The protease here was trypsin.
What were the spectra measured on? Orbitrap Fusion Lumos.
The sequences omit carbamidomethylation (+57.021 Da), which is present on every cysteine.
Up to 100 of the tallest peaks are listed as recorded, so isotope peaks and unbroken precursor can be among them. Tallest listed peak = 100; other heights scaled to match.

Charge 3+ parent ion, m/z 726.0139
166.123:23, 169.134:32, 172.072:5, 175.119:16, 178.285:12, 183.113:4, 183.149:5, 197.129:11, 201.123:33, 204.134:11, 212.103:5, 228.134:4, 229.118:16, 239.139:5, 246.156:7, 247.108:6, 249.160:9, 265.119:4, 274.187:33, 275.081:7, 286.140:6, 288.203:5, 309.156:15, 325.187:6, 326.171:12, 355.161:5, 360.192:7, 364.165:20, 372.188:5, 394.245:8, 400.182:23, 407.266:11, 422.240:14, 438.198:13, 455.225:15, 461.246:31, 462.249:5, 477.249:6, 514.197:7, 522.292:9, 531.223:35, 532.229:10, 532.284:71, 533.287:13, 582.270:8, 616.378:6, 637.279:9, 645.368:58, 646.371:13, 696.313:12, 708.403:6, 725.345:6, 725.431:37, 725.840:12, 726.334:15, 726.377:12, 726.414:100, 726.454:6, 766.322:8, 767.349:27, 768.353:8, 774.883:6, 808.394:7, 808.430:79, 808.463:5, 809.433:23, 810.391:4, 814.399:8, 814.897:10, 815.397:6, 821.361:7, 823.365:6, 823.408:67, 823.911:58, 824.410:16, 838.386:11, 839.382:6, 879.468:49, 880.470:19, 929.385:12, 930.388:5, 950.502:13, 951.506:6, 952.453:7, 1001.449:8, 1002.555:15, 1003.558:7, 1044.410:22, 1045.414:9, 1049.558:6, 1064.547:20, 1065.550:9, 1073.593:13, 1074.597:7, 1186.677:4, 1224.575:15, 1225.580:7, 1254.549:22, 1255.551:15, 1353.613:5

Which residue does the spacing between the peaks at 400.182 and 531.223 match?
For a gap of 131.041, the match is methionine (M), with residue mass 131.040.

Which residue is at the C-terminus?
The residue is arginine (R).

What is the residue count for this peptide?
20 residues in total.

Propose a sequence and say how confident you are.
DLGNMPPNICNAAYLASQAR, 99%

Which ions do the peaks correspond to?
172.072 (internal GN); 175.119 (y1); 201.123 (a2); 212.103 (internal PN); 228.134 (internal NI); 229.118 (b2); 246.156 (y2); 275.081 (internal CN); 286.140 (b3); 309.156 (internal PPN); 325.187 (internal PNI); 372.188 (a4); 400.182 (b4); 422.240 (internal PPNI); 461.246 (y4); 462.249 (y4 isotope); 514.197 (b5-NH3); 531.223 (b5); 532.229 (b5 isotope); 532.284 (y5); 533.287 (y5 isotope); 582.270 (internal PPNIC); 645.368 (y6); 646.371 (y6 isotope); 696.313 (internal PPNICN); 774.883 (y14++); 808.430 (y7); 809.433 (y7 isotope); 814.399 (y15-H2O++); 814.897 (y15-NH3++); 815.397 (y15-NH3++ isotope); 821.361 (b8-H2O); 823.408 (y15++); 823.911 (y15++ isotope); 824.410 (y15++ 2nd isotope); 879.468 (y8); 880.470 (y8 isotope); 950.502 (y9); 951.506 (y9 isotope); 952.453 (b9); 1064.547 (y10); 1065.550 (y10 isotope); 1224.575 (y11); 1225.580 (y11 isotope)

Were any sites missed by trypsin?
No missed sites.

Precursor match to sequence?
The error is -0.1 ppm relative to the theoretical m/z of 726.0140.